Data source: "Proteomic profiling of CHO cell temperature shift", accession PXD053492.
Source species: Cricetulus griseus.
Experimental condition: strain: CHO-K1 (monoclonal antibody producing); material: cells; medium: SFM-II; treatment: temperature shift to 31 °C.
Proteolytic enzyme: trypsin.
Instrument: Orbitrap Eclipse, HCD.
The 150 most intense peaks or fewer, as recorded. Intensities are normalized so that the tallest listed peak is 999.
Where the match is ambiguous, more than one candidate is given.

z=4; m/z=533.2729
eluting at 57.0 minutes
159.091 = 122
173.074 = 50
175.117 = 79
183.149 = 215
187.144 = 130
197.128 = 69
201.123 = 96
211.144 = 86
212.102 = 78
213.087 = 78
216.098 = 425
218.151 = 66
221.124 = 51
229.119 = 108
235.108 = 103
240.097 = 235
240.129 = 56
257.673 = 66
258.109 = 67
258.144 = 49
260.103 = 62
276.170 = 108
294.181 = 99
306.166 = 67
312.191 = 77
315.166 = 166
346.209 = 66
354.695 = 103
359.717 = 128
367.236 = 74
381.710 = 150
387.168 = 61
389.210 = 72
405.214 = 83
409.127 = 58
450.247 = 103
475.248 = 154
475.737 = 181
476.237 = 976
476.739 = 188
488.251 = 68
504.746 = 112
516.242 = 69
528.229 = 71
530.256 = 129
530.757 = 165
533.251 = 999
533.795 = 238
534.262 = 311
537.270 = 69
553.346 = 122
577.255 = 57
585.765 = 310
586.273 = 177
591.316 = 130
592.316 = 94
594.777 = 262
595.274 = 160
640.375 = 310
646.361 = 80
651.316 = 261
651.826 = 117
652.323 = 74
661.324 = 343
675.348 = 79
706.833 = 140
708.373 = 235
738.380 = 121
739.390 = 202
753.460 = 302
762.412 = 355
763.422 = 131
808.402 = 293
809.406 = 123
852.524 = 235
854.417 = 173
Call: FKPITNQIEC[Carbamidomethyl]HPYLNQK - almost certain
Molecular formula: C96H148N26O27S; Monoisotopic mass: 2129.0728 Da; Precursor mass error: -4.8 ppm; Backbone bonds with an ion: 7 of 16; Precursor neutral mass: 2129.062 Da; Stretches of unproven order: F1-K2, P3-T5, N6-Q7, C10-H11, P12-L14, N15-K17
Annotated peaks: 258.144 y2-17, 276.170 b2, 294.181 b5^2, 312.191 int. PIT, 381.710 y6^2, 389.210 y3, 488.251 int. PYLN, 530.256 y8^2, 530.757 y8^2 iso1, 585.765 y9-18^2, 594.777 y9^2, 595.274 y9^2 iso1, 651.316 y10^2, 706.833 y11-17^2, 762.412 y6, 763.422 y6 iso1
Apparently also in the isolation window: EQFWEQAK, charge 2, m/z 533.25; its peaks: 218.151 y2, 258.109 b2, 346.209 y3, 475.248 y4, 661.324 y5, 808.402 y6